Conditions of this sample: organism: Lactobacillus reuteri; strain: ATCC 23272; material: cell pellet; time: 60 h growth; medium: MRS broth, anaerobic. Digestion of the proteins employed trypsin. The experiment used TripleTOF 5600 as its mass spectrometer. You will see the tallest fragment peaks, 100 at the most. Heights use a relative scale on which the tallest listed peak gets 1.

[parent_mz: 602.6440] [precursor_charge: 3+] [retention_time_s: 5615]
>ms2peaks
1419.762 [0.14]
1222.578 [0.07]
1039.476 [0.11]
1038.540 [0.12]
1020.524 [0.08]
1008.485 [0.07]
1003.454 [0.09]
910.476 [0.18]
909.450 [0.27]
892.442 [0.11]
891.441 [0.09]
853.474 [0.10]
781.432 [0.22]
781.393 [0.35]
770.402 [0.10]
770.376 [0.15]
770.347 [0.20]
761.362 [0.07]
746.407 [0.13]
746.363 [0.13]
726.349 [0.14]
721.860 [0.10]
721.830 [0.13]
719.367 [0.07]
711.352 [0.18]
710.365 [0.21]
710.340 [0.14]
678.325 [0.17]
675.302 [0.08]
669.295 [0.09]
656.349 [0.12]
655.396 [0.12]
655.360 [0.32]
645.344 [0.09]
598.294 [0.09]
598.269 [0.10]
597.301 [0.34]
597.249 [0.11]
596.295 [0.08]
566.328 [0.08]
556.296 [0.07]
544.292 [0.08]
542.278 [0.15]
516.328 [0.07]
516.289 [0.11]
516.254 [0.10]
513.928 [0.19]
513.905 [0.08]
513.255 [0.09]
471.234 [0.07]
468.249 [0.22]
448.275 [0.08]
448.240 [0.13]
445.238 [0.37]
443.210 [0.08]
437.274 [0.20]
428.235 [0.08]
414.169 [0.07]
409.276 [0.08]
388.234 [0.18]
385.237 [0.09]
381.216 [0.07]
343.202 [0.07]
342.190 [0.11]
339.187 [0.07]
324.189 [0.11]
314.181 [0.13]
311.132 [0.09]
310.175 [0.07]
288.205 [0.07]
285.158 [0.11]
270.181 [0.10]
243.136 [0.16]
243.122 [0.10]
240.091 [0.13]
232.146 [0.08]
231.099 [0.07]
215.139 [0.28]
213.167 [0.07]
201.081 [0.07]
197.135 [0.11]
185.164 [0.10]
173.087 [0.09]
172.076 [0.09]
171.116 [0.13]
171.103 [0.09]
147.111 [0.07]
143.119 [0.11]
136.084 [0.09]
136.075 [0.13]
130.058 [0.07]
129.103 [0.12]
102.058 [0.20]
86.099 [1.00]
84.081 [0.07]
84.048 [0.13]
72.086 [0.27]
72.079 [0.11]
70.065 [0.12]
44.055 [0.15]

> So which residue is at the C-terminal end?
Lysine, i.e. K.

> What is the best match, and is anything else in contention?
EIVIEALEQALESAYK - almost certain, 99%

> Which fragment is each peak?
immonium V (72.079) | immonium K-NH3 (84.081) | immonium L/I (86.099) | a1 (102.058) | y1-H2O (129.103) | immonium Y (136.075) | y1 (147.111) | a2 (215.139) | b2 (243.136) | y2 (310.175) | b3-H2O (324.189) | b3 (342.190) | y3 (381.216) | b4-H2O (437.274) | internal-EALE (443.210) | y4 (468.249) | b5-H2O (566.328) | y5 (597.301) | b6 (655.360) | y6 (710.365) | y7 (781.393) | y8-H2O (891.441) | y8-NH3 (892.442) | y8 (909.450) | b9-NH3 (1008.485) | y9-H2O (1020.524) | y9 (1038.540) | y11 (1222.578)

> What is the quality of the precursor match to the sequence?
The mass error is -19.7 ppm, as the calculated m/z is 602.6559.

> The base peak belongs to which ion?
The peak at m/z 86.099 is immonium L/I: the immonium ion of leucine or isoleucine.